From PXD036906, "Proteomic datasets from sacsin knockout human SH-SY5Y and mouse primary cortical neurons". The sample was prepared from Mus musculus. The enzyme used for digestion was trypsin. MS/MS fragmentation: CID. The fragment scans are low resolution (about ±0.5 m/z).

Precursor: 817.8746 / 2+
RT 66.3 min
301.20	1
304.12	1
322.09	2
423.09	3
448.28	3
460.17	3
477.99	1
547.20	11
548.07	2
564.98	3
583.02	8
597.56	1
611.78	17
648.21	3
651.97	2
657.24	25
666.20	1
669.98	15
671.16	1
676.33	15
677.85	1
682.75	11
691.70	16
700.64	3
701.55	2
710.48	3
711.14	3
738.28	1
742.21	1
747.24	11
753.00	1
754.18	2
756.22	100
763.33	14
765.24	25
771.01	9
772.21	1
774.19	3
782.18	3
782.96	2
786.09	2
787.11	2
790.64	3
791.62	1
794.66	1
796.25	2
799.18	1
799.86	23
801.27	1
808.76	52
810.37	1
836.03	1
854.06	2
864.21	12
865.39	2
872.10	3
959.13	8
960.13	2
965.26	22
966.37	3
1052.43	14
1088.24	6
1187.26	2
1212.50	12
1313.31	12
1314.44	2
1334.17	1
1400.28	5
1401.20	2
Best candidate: (tmt)-AFVESTTSC(cam)TSES (0.99)
Mods: a TMT 6/10/11-plex tag on the N-terminus and carbamidomethylation on C9
Chemical formula: C64[13C]4H108N15[15N]O28S
Theoretical neutral mass: 1633.7344 Da
Precursor error: +0.1 ppm
Neutral mass: 1633.735 Da
Matched peaks: 322.09 y(3), 423.09 y(4), 448.28 b(2), 547.20 b(3), 548.07 b(3) iso1, 564.98 y(5)-H2O, 583.02 y(5), 648.21 a(4), 669.98 y(6), 671.16 y(6) iso1, 676.33 b(4), 763.33 b(5), 771.01 y(7), 808.76 p-H2O^2, 854.06 y(8)-H2O, 864.21 b(6), 865.39 b(6) iso1, 872.10 y(8), 959.13 y(9), 960.13 y(9) iso1, 965.26 b(7), 966.37 b(7) iso1, 1052.43 b(8), 1088.24 y(10), 1187.26 y(11), 1212.50 b(9), 1313.31 b(10), 1314.44 b(10) iso1